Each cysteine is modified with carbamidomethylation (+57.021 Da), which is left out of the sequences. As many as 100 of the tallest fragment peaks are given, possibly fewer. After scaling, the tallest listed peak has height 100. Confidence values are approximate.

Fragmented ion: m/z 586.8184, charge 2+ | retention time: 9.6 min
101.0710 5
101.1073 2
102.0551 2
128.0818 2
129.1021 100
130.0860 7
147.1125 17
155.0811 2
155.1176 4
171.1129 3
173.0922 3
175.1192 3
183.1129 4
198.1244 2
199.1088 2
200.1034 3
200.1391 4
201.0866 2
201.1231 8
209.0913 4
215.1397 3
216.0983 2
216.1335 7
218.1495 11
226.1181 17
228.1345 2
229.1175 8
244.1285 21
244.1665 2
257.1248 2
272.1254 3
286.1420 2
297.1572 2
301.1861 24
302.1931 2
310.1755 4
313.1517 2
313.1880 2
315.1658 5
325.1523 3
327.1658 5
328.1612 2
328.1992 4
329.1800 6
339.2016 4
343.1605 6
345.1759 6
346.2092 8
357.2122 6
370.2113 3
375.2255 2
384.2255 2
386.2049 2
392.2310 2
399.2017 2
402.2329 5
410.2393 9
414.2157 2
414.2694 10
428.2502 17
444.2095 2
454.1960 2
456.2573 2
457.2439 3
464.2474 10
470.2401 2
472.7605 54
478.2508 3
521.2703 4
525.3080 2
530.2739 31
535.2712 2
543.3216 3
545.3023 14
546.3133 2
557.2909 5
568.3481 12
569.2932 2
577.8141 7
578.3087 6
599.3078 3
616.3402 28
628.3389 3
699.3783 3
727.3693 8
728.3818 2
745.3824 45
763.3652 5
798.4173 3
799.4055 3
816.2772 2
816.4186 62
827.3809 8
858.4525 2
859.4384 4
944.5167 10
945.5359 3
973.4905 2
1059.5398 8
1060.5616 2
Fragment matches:
147.1125	y1 +K
218.1495	y2 +A
346.2092	y3 +Q
545.3023	y5 +AQ
616.3402	y6 +A
745.3824	y7 +E
816.4186	y8 +A
944.5167	y9 +K
472.7605	y9++
1059.5398	y10 +D
530.2739	y10++
229.1175	b2 +ID
357.2122	b3 +K
428.2502	b4 +A
557.2909	b5 +E
414.2157	b8++ +AAQ
129.1021	y1-H2O
130.0860	y1-NH3
200.1391	y2-H2O
328.1992	y3-H2O
329.1800	y3-NH3
456.2573	y4-H2O
457.2439	y4-NH3
599.3078	y6-NH3
727.3693	y7-H2O
464.2474	y9-NH3++
521.2703	y10-H2O++
339.2016	b3-H2O
410.2393	b4-H2O
201.1231	a2
577.8141	precursor-H2O++
578.3087	precursor-NH3++
173.0922	internal-AE-CO
200.1034	internal-AQ
201.0866	internal-AE
216.1335	internal-DK-CO
244.1285	internal-DK
257.1248	internal-QQ
272.1254	internal-AEA
315.1658	internal-DKA
328.1612	internal-AQQ
343.1605	internal-AEAA
444.2095	internal-DKAE
101.0710	Q immonium
101.1073	K immonium
102.0551	E immonium
Ranked matches:
#1 IDKAEAAQQAK	99%
PTMs: none
Formula: C49H85N15O18
Calculated monoisotopic mass: 1171.6197 Da
Mass error: +2.2 ppm
Matched intensity: 74%
Bond coverage: 9 of 10
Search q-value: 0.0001
Observed mass: 1171.622 Da
Order not shown by the fragments: A7-Q8

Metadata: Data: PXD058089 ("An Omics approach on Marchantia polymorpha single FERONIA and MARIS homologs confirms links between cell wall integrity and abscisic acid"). The sample under study is from Marchantia polymorpha. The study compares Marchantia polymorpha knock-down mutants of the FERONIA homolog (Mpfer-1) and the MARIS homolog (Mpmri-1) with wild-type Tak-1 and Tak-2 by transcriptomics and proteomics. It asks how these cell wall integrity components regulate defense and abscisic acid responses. Conditions of this sample: run type: fraction series; material: thallus with rhizoids; pooled conditions: Tak-1, Tak-2, Mpfer-1, Mpmri-1; extract: strong cation exchange fractionation; fraction: SCX fraction 5. Digestion of the proteins employed trypsin. Instrument: Q Exactive Plus; fragmentation: HCD.